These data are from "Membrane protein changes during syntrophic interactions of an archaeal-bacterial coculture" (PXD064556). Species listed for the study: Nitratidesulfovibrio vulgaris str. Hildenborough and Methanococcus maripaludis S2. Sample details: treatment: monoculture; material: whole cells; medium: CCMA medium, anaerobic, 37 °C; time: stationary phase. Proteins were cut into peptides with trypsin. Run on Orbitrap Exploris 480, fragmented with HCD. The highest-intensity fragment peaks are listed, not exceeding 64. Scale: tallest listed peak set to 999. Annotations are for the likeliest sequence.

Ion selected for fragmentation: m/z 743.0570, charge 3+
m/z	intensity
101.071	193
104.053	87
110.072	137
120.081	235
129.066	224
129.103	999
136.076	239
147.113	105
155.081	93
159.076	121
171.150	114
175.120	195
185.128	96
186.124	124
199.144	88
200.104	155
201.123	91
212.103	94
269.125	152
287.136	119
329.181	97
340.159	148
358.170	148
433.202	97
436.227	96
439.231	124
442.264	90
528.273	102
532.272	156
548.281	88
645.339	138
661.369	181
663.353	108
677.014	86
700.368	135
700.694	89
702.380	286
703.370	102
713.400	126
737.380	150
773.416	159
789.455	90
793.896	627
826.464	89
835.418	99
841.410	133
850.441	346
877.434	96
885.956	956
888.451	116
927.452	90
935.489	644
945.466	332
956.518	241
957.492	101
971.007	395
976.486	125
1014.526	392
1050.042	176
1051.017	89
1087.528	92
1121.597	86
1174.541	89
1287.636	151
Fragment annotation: no ion series assigned
Proposed sequence: none found
Measured neutral mass: 2226.149 Da